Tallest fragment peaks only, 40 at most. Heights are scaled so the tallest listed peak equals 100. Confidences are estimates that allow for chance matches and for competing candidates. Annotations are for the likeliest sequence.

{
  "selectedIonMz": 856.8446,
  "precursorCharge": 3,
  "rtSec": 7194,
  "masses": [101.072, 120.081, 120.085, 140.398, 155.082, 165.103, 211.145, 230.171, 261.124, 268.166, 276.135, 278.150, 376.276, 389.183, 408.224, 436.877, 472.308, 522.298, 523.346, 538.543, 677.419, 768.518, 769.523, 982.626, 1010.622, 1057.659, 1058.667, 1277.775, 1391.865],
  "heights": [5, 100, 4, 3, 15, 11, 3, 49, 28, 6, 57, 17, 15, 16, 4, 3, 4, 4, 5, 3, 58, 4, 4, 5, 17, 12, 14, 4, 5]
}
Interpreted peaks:
ion	m/z
y1 +K[TMT6plex]	376.276
y2 +F	523.346
y4 +PG	677.419
y8	1057.659
b2 +[Acetyl]-AF	261.124
b3 +Q	389.183
int(PG)	155.082
int(IP)	211.145
int(IPG)	268.166
int(FQ)	276.135
int(NK[TMT6plex])	472.308
Imm-Q	101.072
Imm-F	120.081
whole tag	230.171
y8 13C	1058.667
Matches:
  [Acetyl]-AFQIPGLSALNK[TMT6plex]PGLIPGFK[TMT6plex]	probable, 90%
Modifications: acetylation on the N-terminus, a TMT 6/10/11-plex tag on K12 and a TMT 6/10/11-plex tag on K20
Molecular formula: C117[13C]8H200N26[15N]2O29
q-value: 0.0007

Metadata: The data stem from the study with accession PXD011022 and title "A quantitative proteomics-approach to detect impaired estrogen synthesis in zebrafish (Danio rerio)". Sampled organism(s): Danio rerio. Recorded for this sample: material: liver; time: 21 days exposure. Digestion enzyme: trypsin. Data were collected on Q Exactive.